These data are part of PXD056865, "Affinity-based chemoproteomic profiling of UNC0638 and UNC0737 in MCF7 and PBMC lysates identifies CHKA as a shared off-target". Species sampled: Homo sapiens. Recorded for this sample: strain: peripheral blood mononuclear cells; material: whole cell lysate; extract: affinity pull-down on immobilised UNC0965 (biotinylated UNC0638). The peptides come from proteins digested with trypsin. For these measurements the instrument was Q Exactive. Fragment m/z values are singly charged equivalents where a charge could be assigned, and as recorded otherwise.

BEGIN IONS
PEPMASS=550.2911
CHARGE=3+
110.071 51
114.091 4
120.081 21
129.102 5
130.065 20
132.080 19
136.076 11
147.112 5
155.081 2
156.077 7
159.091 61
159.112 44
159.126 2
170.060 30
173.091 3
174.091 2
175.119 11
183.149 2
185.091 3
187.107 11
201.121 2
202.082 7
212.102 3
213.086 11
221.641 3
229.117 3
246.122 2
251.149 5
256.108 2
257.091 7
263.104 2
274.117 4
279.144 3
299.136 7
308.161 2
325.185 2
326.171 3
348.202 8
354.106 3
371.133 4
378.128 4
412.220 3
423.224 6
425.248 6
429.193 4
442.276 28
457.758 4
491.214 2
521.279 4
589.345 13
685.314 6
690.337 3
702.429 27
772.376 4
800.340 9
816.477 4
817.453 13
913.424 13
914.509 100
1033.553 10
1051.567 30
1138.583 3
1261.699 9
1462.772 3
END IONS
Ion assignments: 175.12 is y(1) +R, 442.28 is y(4) +PGL, 221.64 is y(4) 2+, 589.35 is y(5) +F, 702.43 is y(6) +I, 817.45 is y(7) +D, 914.51 is y(8) +P, 457.76 is y(8) 2+, 1051.57 is y(9) +H, 1261.70 is y(11) +PL, 1462.77 is y(13) +SN, 274.12 is b(2) +WS, 425.25 is y(4)-NH3, 1033.55 is y(9)-H2O, 256.11 is b(2)-H2O, 371.13 is b(3)-NH3, 246.12 is a(2), 155.08 is internal-PG, 185.09 is internal-PD-CO, 201.12 is internal-DI-CO, 202.08 is internal-SN, 212.10 is internal-NP, 213.09 is internal-PD, 229.12 is internal-DI, 251.15 is internal-LH, 299.14 is internal-SNP, 325.19 is internal-NPL, 326.17 is internal-PDI, 348.20 is internal-PLH, 412.22 is internal-SNPL, 110.07 is Imm-H, 120.08 is Imm-F, 159.09 is Imm-W
Putative peptide: WSNPLHPDIFPGLR (prob. 99%)
Error: -0.4 ppm; Backbone bonds with an ion: 10 of 13; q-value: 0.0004; Protein: Sphingosine-1-phosphate lyase 1 (SGPL1, O95470); Taxon: Homo sapiens; Neutral mass: 1647.851 Da; Cleavage: one end was not made by the enzyme; Order not shown by the fragments: P4-L5, P11-L13